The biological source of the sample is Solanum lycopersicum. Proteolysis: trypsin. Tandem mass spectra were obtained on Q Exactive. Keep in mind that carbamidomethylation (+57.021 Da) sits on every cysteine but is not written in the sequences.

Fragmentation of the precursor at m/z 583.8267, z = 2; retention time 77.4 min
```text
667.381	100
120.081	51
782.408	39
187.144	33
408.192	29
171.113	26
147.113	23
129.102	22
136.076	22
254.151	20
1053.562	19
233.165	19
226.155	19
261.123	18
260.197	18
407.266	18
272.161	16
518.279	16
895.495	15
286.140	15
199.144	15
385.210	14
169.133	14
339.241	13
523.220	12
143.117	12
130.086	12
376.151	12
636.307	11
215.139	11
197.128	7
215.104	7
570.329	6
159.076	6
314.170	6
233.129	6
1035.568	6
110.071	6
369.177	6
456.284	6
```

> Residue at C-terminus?
Lysine, K.

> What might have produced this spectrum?
LGTIDPYFLK, 99%

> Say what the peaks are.
  147.113 y1
  260.197 y2
  407.266 y3
  570.329 y4
  667.381 y5
  782.408 y6
  895.495 y7
  1053.562 y9
  171.113 b2
  272.161 b3
  129.102 y1-H2O
  130.086 y1-NH3
  518.279 y9-H2O++
  254.151 b3-H2O
  143.117 a2
  159.076 GT internal
  187.144 TI-CO internal
  197.128 TI-H2O internal
  215.139 TI internal
  233.129 PY-CO internal
  261.123 PY internal
  376.151 DPY internal
  408.192 PYF internal
  523.220 DPYF internal
  120.081 immonium F
  136.076 immonium Y

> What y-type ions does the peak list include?
y1, y2, y3, y4, y5, y6, y7 and y9.

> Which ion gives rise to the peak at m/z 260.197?
That peak, m/z 260.197, is y2: the last 2 residues (LK), charge 1+.

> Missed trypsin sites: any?
Count: 0.

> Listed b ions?
b2 and b3.